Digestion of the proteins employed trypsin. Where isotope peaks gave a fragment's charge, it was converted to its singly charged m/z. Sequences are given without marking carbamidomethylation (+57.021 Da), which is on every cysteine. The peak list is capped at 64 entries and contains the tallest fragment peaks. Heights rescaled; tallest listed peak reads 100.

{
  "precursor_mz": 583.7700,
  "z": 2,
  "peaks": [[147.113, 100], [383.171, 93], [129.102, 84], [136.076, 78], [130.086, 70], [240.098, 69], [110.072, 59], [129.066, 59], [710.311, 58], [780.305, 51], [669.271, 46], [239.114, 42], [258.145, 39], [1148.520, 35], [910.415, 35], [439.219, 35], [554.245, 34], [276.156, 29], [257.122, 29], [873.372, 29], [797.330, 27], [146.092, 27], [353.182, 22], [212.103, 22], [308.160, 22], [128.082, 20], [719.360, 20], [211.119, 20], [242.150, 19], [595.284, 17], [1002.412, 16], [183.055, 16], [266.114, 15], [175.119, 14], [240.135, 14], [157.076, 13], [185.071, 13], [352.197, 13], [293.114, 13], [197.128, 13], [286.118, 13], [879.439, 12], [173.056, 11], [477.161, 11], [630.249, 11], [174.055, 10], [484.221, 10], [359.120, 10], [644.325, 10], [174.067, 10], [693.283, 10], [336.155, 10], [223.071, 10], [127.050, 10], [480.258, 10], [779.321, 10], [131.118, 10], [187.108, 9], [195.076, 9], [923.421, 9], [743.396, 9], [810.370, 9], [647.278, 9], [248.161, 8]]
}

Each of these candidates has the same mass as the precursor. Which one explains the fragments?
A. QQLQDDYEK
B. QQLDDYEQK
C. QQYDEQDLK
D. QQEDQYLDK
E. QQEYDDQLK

A, that is, QQLQDDYEK.

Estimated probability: 99%
Fragment annotation: 147.11 -> y1, 276.16 -> y2, 439.22 -> y3, 554.25 -> y4, 669.27 -> y5, 797.33 -> y6, 910.42 -> y7, 257.12 -> b2, 129.10 -> y1-H2O, 130.09 -> y1-NH3, 258.15 -> y2-H2O, 779.32 -> y6-H2O, 780.31 -> y6-NH3, 239.11 -> b2-H2O, 240.10 -> b2-NH3, 352.20 -> b3-H2O, 353.18 -> b3-NH3, 480.26 -> b4-H2O, 595.28 -> b5-H2O, 710.31 -> b6-H2O, 873.37 -> b7-H2O, 1002.41 -> b8-H2O, 242.15 -> internal QL, 293.11 -> internal YE, 359.12 -> internal QDD, 136.08 -> Imm-Y